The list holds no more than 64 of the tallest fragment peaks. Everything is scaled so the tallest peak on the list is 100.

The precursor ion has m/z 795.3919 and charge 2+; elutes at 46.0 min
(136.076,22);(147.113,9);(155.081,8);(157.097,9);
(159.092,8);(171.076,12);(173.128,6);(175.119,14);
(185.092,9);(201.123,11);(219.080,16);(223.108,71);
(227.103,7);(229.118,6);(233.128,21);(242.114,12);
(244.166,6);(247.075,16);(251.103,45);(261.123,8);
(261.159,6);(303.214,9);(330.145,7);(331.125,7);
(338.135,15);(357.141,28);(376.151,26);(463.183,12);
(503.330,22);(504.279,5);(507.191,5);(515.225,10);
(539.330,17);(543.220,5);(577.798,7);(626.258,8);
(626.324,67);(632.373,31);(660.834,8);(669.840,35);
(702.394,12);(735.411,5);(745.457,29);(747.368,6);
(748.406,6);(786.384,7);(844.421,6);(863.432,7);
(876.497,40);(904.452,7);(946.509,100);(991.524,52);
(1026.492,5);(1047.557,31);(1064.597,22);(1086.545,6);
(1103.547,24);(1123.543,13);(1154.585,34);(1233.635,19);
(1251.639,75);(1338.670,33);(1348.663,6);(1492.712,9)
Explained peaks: 175.119 -> y1; 735.411 -> y6; 946.509 -> y8; 1047.557 -> y9; 1233.635 -> y10; 1348.663 -> y11; 1492.712 -> y13; 155.081 -> b2; 242.114 -> b3; 357.141 -> b4; 543.220 -> b5; 626.258 -> b6-H2O; 515.225 -> a5; 786.384 -> parent-H2O(2+); 159.092 -> imm(W)
Proposed peptide: PGSDWTPNAQFITR
Posterior probability: 0.98
Calculated monoisotopic mass: 1588.7634 Da; Matched intensity: 22%; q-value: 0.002; Protein: Methionine--tRNA ligase, cytoplasmic (MARS1, P56192); Location: 470-483; Species: Homo sapiens; Measured neutral mass: 1588.769 Da; Order taken from the database: P7-N8, A9-T13
Apparently also in the isolation window: SYSPYDMLESIRK, 2+, precursor 794.89. Ions: 147.113 -> y1; 251.103 -> b2; 303.214 -> y2; 338.135 -> b3; 503.330 -> y4; 632.373 -> y5; 745.457 -> y6; 876.497 -> y7; 991.524 -> y8; 1154.585 -> y9; 1251.639 -> y10; 1338.670 -> y11

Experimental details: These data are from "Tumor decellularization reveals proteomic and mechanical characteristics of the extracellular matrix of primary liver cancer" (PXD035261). The specimen is from Homo sapiens. The study characterizes the extracellular matrix of primary liver cancers (hepatocellular carcinoma and cholangiocarcinoma) by decellularizing tumor and adjacent liver tissue and profiling the matrix proteome, alongside mechanical testing. Tumor and adjacent non-tumor matrix scaffolds from patients were analyzed by label-free proteomics, some with repeat injections. Digest: trypsin. MS instrument: Orbitrap Fusion Lumos | fragmentation: HCD.